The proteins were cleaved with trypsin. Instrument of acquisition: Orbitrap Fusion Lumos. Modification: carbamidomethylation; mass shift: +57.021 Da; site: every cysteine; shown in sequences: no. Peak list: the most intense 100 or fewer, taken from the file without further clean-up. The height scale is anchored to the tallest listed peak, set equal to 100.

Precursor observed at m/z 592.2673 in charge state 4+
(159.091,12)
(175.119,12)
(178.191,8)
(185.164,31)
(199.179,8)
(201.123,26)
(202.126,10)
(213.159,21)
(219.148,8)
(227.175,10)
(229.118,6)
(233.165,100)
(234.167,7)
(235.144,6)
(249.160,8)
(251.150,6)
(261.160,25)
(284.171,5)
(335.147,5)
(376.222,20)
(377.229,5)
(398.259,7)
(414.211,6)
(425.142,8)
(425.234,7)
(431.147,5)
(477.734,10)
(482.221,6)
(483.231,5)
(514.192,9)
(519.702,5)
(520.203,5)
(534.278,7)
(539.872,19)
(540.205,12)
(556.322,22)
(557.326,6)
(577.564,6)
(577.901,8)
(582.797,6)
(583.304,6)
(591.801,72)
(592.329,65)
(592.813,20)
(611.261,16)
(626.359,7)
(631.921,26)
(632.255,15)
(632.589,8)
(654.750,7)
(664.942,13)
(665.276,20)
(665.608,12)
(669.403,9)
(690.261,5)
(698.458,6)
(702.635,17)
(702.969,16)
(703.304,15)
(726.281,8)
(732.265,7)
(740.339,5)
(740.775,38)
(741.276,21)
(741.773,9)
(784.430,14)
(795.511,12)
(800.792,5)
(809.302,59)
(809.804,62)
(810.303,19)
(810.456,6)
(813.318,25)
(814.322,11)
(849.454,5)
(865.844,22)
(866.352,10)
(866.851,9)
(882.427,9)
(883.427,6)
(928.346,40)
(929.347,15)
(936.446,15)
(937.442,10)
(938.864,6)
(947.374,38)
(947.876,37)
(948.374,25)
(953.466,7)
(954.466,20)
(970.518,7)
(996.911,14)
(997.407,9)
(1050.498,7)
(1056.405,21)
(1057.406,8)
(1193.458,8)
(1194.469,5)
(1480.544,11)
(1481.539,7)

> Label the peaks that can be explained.
175.12 = y1 | 335.15 = y2 | 482.22 = y3 | 611.26 = y4 | 726.28 = y5 | 813.32 = y6 | 928.35 = y7 | 1056.41 = y8 | 1193.46 = y9 | 654.75 = y10^2+ | 1480.54 = y12 | 740.78 = y12^2+ | 809.30 = y13^2+ | 539.87 = y13^3+ | 865.84 = y14^2+ | 577.56 = y14^3+ | 947.37 = y15^2+ | 631.92 = y15^3+ | 996.91 = y16^2+ | 664.94 = y16^3+ | 702.64 = y17^3+ | 740.34 = y18^3+ | 261.16 = b2 | 519.70 = y8-H2O^2+ | 732.27 = y12-NH3^2+ | 800.79 = y13-NH3^2+ | 938.86 = y15-NH3^2+ | 233.17 = a2 | 185.16 = int. LV-CO | 199.18 = int. LL-CO | 213.16 = int. LV | 227.18 = int. LL | 251.15 = int. LH | 376.22 = int. LVY | 414.21 = int. YLH | 425.14 = int. HGDD | 234.17 = a2 isotope | 377.23 = int. LVY isotope | 520.20 = y8-H2O^2+ isotope | 540.21 = y13^3+ isotope | 577.90 = y14^3+ isotope | 632.26 = y15^3+ isotope | 632.59 = y15^3+ 2nd isotope | 665.28 = y16^3+ isotope | 665.61 = y16^3+ 2nd isotope | 702.97 = y17^3+ isotope | 703.30 = y17^3+ 2nd isotope | 741.28 = y12^2+ isotope | 741.77 = y12^2+ 2nd isotope | 809.80 = y13^2+ isotope | 810.30 = y13^2+ 2nd isotope | 814.32 = y6 isotope | 866.35 = y14^2+ isotope | 866.85 = y14^2+ 2nd isotope | 929.35 = y7 isotope | 947.88 = y15^2+ isotope | 948.37 = y15^2+ 2nd isotope | 997.41 = y16^2+ isotope | 1057.41 = y8 isotope | 1194.47 = y9 isotope | 1481.54 = y12 isotope

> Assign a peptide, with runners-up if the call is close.
FLLVYLHGDDHQDSDEFCR - almost certain

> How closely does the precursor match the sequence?
Using the theoretical m/z of 592.2681, one obtains an error of -1.4 ppm.